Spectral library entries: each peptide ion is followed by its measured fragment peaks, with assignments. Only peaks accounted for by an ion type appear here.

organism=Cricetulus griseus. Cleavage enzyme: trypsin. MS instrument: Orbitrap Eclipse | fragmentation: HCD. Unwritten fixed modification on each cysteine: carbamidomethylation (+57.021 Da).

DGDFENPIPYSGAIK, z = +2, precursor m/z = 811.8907
1188.626; 10.1% y11
1171.613; 2.2% y11-H2O isotope
1170.616; 1.7% y11-H2O
1059.585; 26.8% y10
1042.561; 2.3% y10-NH3
945.542; 76.6% y9
888.375; 3.9% b8
871.350; 2.9% b8-NH3
848.488; 7.4% y8
775.291; 3.9% b7
758.265; 3.2% b7-NH3
735.405; 100.0% y7
717.394; 2.3% y7-H2O
678.238; 8.1% b6
661.212; 9.9% b6-NH3
660.227; 3.0% b6-H2O
638.352; 3.4% y6
589.299; 8.2% internal PYSGAI
564.195; 12.6% b5
546.185; 5.4% b5-H2O
536.200; 2.8% a5
506.189; 1.5% internal DFEN
476.215; 8.1% internal PYSGA
475.288; 9.3% y5
449.168; 2.0% internal GDFE
435.152; 7.0% b4
407.157; 7.4% a4
392.146; 3.2% internal DFE
391.162; 6.0% internal FEN
388.256; 5.2% y4
348.156; 1.6% internal PYS
325.188; 3.8% internal NPI
320.125; 1.5% internal GDF
288.083; 30.9% b3
277.119; 10.6% internal FE
270.072; 2.1% b3-H2O
263.103; 2.6% internal DF
260.197; 2.1% y2
249.124; 2.9% internal FE-CO
244.093; 1.9% internal EN
235.108; 3.0% internal DF-CO
216.098; 3.0% internal SGA
211.144; 1.9% internal PI
183.149; 3.8% internal PI-CO
173.056; 3.5% b2
147.113; 3.2% y1
Match confidence: high